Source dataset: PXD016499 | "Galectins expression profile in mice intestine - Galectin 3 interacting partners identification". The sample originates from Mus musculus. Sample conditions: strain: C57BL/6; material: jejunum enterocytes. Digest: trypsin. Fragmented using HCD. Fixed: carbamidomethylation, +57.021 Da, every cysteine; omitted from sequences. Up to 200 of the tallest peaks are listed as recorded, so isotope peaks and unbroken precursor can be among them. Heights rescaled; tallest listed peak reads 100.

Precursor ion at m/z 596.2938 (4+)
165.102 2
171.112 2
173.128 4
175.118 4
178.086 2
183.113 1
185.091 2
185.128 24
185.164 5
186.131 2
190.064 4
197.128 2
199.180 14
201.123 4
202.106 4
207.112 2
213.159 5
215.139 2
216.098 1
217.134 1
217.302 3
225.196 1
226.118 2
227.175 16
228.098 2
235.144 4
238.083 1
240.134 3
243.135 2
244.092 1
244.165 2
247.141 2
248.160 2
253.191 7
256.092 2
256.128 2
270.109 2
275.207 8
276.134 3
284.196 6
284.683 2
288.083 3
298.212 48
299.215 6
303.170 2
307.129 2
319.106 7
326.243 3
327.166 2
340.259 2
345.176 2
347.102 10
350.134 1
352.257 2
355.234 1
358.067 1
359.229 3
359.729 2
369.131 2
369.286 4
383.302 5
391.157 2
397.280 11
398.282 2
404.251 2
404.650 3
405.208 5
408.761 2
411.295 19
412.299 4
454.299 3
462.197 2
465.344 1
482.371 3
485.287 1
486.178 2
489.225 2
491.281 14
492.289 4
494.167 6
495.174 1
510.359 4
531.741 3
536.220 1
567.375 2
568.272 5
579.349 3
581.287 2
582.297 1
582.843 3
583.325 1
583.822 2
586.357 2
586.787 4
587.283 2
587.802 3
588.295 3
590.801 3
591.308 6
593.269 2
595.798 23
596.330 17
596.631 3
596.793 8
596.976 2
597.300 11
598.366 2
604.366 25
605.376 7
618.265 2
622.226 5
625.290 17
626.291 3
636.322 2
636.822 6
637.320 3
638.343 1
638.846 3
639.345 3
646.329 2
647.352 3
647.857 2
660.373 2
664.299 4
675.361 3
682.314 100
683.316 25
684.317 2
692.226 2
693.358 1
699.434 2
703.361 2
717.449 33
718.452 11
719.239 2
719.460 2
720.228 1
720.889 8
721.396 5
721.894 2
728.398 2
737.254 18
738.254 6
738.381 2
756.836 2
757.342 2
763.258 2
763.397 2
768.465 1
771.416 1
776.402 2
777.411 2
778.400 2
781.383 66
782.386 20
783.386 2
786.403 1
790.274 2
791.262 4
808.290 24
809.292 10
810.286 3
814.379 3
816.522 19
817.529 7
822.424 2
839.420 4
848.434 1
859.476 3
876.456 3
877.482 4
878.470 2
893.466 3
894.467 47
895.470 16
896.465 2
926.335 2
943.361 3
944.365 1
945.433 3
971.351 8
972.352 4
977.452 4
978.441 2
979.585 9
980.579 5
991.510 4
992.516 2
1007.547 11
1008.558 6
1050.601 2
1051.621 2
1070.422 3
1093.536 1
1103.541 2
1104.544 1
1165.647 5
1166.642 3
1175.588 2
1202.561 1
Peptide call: DVHHEPVYPQPPFTFSELSR
Confidence: highly likely
Chemical formula: C110H156N28O32; Calculated monoisotopic mass: 2381.1440 Da; Backbone bonds with an ion: 9 of 19; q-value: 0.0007; Protein's organism: Mus musculus; Neutral mass: 2381.146 Da; Residues the ladder does not order: D1-H4, P6-V7, P9-Q10, P11-F13, S16-S19
Fragment annotation: 175.118: y_1, 489.225: b_4, 582.297: y_10-17^2+, 590.801: y_10^2+, 591.308: y_5, 593.269: b_10-17^2+, 618.265: b_5, 646.329: y_11-17^2+, 703.361: y_12^2+, 738.381: y_6, 814.379: b_7, 839.420: y_7, 977.452: b_8, 1202.561: b_10